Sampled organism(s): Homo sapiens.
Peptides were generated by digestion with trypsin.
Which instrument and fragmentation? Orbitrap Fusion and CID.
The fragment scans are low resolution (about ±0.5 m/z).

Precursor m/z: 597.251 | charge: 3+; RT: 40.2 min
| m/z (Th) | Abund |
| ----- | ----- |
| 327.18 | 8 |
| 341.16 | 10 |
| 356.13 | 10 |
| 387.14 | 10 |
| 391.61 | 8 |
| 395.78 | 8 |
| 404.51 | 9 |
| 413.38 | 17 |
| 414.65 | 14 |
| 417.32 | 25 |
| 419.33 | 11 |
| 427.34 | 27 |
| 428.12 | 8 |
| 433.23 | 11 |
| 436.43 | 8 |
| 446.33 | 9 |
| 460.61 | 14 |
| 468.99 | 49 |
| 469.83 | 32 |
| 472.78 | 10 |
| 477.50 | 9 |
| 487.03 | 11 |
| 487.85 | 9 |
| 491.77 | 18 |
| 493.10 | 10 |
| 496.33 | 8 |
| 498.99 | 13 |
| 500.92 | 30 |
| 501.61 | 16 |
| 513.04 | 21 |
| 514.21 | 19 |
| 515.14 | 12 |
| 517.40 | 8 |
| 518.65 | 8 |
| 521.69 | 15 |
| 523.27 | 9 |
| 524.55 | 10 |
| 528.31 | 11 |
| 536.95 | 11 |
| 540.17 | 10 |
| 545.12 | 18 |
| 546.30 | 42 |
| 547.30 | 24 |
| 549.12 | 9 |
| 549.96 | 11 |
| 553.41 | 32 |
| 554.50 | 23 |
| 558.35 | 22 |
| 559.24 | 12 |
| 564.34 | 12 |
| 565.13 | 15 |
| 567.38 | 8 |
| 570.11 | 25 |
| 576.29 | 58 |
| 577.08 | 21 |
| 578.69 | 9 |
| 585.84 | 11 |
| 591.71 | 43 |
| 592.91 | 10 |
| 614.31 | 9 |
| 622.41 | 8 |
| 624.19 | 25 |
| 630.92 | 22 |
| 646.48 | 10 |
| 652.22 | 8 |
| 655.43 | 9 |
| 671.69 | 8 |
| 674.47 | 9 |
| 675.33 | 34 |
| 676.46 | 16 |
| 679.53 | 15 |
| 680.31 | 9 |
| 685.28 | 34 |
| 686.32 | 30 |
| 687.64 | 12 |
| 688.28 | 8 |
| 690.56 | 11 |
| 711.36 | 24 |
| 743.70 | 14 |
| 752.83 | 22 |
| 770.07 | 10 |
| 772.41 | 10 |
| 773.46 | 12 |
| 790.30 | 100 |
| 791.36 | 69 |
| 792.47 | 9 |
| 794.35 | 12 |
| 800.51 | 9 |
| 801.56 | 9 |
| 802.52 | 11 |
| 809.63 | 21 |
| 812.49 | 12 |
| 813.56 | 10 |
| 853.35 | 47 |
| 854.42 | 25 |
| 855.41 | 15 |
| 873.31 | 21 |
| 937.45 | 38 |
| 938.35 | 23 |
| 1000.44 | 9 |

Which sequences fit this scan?
GDLM(ox)HDPAM(ox)DEELER
How sure: confident

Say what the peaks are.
{"y3": 417.32, "y4": 546.30, "y5": 675.33, "y6": 790.30, "y7": 937.45, "y7++": 468.99, "y9++": 553.41, "y11++": 679.53, "y12++": 752.83, "b4": 433.23, "b6": 685.28, "b8": 853.35, "b8++": 427.34, "b9": 1000.44, "b9++": 500.92, "b10++": 558.35, "y4-H2O": 528.31, "y5 isotope": 676.46, "b8 isotope": 854.42, "y7 isotope": 938.35}

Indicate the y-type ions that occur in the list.
y3, y4, y5, y6, y7, y9, y11 and y12.